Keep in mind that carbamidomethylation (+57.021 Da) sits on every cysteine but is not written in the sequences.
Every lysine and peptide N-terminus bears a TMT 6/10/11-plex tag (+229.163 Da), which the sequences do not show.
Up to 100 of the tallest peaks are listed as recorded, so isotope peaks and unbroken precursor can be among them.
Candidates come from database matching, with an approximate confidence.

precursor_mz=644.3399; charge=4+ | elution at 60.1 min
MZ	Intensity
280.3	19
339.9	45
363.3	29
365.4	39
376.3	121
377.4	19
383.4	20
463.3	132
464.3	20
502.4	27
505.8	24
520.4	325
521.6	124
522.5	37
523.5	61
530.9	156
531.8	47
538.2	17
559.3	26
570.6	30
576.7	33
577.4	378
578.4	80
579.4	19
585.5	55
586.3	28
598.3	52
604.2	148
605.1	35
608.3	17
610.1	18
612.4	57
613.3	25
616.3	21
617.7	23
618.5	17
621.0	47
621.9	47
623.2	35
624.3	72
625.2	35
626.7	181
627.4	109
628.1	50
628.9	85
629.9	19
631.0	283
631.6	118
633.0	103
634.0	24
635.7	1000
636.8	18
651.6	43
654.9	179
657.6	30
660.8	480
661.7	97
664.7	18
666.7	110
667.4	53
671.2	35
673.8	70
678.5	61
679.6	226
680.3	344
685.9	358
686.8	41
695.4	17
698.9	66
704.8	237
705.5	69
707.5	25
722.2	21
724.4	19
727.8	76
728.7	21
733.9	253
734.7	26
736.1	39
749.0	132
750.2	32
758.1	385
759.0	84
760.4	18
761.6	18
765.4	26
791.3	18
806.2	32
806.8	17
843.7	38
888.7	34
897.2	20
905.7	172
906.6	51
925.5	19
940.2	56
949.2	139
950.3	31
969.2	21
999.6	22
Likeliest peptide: SPSHSSSNRPFTPPTSTGGSK (99%)
Modifications: only the fixed ones
From protein: Mediator of RNA polymerase II transcription subunit 1 (MED1, Q15648)
Location: 1021-1041
Measured neutral mass: 2573.330 Da
Peak identities:
376.3  y1
377.4  y1 iso1
463.3  y2
464.3  y2 iso1
520.4  y3
521.6  y13^3
530.9  y9^2
577.4  y4
578.4  y4 iso1
604.2  b15^3
654.9  y11^2
666.7  b17^3
678.5  y5
685.9  b18^3
704.8  b19^3
733.9  b20^3
749.0  b12-H2O^2
758.1  b12^2
765.4  y6
905.7  b15^2
949.2  b16^2

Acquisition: This one is from Homo sapiens. enzyme=trypsin. Spectra from Orbitrap Fusion, fragmentation method CID. The fragment scans are low resolution (about ±0.5 m/z).